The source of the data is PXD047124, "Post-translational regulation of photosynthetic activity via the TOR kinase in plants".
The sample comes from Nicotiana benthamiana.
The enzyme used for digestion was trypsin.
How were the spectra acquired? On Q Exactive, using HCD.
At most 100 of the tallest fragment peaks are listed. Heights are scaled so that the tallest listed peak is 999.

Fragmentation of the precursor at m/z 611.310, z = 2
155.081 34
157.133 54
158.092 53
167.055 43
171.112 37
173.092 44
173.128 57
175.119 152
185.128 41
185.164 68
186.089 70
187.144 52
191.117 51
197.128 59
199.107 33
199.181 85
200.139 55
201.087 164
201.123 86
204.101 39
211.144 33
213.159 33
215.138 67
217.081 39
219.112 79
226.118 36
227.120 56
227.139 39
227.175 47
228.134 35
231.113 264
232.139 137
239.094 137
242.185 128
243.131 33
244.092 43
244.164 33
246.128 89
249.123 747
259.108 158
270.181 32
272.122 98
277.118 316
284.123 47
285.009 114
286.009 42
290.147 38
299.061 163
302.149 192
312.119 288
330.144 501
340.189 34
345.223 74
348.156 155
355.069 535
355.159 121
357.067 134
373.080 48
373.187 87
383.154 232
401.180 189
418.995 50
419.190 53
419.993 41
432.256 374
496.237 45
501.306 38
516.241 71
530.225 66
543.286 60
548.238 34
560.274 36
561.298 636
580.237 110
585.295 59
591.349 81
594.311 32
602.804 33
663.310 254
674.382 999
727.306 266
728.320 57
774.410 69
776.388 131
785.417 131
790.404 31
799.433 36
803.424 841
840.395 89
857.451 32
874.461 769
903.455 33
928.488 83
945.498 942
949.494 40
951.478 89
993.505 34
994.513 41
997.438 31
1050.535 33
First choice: EFAAEIESLGR [firm, 99%]
Modified residues: none; Elemental formula: C53H84N14O19; Theoretical neutral mass: 1220.6037 Da; Neutral mass: 1220.605 Da; Residues whose order the peaks leave open: E1-F2
Labelled peaks:
158.092 → y1-NH3
171.112 → int(LG)
173.092 → int(AE-CO)
173.128 → int(SL-CO)
175.119 → y1
191.117 → int(FA-CO)
201.087 → int(AE)
201.123 → int(SL)
215.138 → int(EI-CO)
217.081 → int(ES)
219.112 → int(FA)
232.139 → y2
243.131 → int(EI)
249.123 → a2
259.108 → b2-H2O
272.122 → int(AAE)
277.118 → b2
290.147 → int(FAA)
330.144 → b3-H2O
345.223 → y3
348.156 → b3
401.180 → b4-H2O
419.190 → b4
432.256 → y4
530.225 → b5-H2O
543.286 → y5-H2O
548.238 → b5
561.298 → y5
674.382 → y6
785.417 → y7-H2O
803.424 → y7
874.461 → y8
945.498 → y9